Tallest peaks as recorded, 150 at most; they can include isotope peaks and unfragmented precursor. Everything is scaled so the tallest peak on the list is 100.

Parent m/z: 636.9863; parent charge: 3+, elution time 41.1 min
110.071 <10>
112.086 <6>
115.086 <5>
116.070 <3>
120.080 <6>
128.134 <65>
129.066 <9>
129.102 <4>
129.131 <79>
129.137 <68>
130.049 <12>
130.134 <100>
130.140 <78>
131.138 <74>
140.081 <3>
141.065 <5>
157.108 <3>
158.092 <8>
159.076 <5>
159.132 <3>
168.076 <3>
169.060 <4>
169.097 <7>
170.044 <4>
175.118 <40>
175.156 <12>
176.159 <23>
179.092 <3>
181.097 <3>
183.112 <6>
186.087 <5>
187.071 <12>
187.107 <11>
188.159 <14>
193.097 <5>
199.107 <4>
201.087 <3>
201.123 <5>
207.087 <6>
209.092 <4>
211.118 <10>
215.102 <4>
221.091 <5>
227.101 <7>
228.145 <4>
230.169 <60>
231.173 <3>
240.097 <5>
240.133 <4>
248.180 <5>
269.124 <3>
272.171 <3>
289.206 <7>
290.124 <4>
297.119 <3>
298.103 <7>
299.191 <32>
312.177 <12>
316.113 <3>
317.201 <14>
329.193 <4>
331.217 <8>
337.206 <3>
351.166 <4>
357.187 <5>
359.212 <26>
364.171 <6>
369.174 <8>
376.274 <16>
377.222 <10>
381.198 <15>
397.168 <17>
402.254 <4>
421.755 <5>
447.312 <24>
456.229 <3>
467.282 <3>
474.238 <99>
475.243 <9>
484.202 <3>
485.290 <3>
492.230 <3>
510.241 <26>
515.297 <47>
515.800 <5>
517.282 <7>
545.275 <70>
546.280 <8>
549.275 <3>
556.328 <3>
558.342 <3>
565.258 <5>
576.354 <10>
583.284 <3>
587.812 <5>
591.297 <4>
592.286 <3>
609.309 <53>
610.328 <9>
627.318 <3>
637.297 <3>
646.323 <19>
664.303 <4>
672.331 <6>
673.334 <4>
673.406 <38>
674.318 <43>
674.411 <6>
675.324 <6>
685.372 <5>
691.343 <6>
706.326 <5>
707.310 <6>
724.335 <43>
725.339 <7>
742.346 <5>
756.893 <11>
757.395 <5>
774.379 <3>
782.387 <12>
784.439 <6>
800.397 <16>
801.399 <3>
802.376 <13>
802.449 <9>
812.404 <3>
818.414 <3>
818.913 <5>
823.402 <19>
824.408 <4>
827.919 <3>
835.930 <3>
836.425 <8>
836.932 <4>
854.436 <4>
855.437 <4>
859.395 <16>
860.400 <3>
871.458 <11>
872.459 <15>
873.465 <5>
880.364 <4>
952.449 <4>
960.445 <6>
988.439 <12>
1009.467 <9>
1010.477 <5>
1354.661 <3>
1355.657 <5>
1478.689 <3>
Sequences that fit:
- [TMT6plex]-S[Phospho]PAAEDAREPEAK[TMT6plex] (prob. 99%)
Modifications: a TMT 6/10/11-plex tag on the N-terminus, phosphorylation on S1 and a TMT 6/10/11-plex tag on K13; Formula: C72[13C]8H132N19[15N]2O30P; Monoisotopic mass: 1907.9396 Da; Error: -1.3 ppm; Cleavages seen: 8 of 12; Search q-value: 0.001; Observed mass: 1907.937 Da; Cleavage: one end was not made by the enzyme; Order taken from the database: P2-A3, A4-D6, A7-R8
Labelled peaks: reporter ion 130.134 | reporter ion 129.131 | reporter ion 130.140 | reporter ion 131.138 | reporter ion 129.137 | reporter ion 128.134 | intact tag 230.169 | y7^2 515.297 | y4 673.406 | y2 447.312 | b1 397.168 | y1 376.274 | b6-H3PO4 782.387 | y12^2 756.893 | y3 576.354 | y5 802.449 | a1 369.174 | imm R-NH3 112.086 | y4+i 674.411 | y5-H2O 784.439 | y7^2+i 515.800 | b3 565.258 | y12^2+i 757.395 | b6 880.364 | y3-H2O 558.342 | y4^2 337.206 | b3-H3PO4 467.282 | intact tag+i 231.173

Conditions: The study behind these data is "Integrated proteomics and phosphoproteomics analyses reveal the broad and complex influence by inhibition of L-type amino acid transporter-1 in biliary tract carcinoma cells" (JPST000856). Species: Homo sapiens. Sample conditions: strain: KKU-100; material: biliary tract cancer cells; extract: IMAC phosphopeptide enrichment. The protease here was trypsin. What were the spectra measured on? Q Exactive.